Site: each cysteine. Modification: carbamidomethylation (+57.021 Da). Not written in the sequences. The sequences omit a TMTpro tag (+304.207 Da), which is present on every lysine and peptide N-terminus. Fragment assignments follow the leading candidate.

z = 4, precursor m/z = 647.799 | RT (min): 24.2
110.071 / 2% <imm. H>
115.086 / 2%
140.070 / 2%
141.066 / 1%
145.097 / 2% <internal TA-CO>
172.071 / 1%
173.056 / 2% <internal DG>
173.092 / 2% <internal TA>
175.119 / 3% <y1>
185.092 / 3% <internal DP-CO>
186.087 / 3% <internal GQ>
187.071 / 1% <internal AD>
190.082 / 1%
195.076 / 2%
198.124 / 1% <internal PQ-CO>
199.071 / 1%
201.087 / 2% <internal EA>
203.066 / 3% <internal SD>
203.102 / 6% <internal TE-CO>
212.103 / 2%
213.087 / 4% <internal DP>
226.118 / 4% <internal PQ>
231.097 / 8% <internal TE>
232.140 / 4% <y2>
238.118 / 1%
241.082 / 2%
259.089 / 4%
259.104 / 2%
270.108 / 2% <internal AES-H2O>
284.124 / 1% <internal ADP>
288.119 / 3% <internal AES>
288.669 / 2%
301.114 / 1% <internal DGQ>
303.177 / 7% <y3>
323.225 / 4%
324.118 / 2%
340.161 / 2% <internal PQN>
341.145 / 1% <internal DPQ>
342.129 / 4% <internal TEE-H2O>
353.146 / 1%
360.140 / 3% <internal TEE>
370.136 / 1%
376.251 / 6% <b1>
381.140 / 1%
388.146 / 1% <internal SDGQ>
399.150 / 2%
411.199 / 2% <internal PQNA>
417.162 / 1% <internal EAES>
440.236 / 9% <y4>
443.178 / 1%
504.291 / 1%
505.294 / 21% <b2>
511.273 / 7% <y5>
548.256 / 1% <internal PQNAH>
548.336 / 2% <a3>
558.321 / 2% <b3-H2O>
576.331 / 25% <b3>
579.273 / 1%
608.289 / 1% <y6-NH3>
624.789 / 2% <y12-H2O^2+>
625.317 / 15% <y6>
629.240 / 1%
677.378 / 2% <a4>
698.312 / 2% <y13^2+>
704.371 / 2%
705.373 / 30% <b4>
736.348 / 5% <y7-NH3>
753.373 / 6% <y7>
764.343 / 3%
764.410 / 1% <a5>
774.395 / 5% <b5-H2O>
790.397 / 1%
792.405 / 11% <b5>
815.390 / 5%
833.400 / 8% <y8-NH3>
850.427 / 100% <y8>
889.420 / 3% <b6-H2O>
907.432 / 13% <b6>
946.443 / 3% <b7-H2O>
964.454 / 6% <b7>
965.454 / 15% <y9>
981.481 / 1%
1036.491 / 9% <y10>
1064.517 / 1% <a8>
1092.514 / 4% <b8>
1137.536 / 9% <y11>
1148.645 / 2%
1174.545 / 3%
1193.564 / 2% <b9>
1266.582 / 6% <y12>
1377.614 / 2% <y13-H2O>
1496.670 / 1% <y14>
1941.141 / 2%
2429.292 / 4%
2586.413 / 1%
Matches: {"AEAESDGQTEETADPQNAHAGR": 0.99}
Modified residues: only the fixed ones; Calculated mass: 2587.1707 Da; Backbone bonds with an ion: 21 of 21; Neutral mass: 2587.167 Da

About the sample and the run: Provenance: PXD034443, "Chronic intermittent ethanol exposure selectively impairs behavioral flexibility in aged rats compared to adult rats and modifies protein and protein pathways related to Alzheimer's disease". The sample under study is from Rattus norvegicus. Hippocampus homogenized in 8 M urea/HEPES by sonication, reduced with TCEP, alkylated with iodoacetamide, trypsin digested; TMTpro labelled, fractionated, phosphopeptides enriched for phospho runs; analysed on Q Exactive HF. Conditions of this sample: material: hippocampus; time: young adult (8 weeks old at start); tmt mix: ethanol gavage and water gavage rats; fraction: 18. Digest: trypsin. Tandem mass spectra were obtained on Q Exactive HF.